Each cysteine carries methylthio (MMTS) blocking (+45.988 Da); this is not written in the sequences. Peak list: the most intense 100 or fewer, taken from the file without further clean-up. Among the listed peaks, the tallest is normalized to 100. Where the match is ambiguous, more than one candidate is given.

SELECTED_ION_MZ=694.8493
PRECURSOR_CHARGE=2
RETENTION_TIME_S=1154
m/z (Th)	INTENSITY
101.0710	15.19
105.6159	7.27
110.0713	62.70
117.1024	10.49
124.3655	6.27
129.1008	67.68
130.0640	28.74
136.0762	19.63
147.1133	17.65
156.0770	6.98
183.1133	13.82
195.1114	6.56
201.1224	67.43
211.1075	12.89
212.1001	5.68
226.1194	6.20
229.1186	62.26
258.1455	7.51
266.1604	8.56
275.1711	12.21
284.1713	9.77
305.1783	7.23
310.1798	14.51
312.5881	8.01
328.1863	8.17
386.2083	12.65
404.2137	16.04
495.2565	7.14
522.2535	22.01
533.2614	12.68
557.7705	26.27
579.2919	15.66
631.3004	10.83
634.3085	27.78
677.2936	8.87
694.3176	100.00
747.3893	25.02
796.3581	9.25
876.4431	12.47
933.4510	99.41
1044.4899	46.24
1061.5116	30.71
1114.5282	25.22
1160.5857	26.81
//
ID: EVVQGELTEEQK (firm)
Mods: none
Chemical formula: C58H97N15O24
Calculated mass: 1387.6831 Da
Precursor error: +0.7 ppm
Share of listed intensity explained: 63%
Bond coverage: 10 of 11
Observed mass: 1387.684 Da
Annotated peaks: 101.0710 (Imm-Q); 129.1008 (y1-H2O); 147.1133 (y1); 201.1224 (a2); 211.1075 (b2-H2O); 229.1186 (b2); 258.1455 (y2-NH3); 275.1711 (y2); 310.1798 (b3-H2O); 328.1863 (b3); 386.2083 (y3-H2O); 404.2137 (y3); 495.2565 (b5-H2O); 522.2535 (y9-H2O 2+); 533.2614 (y4); 634.3085 (y5); 747.3893 (y6); 876.4431 (y7); 933.4510 (y8); 1044.4899 (y9-NH3); 1061.5116 (y9); 1114.5282 (b10); 1160.5857 (y10)

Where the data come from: The specimen is from Arabidopsis thaliana. Sample details: extract: anti-GFP immunoprecipitation. Peptides were generated by digestion with trypsin. Measured on Orbitrap Exploris 480.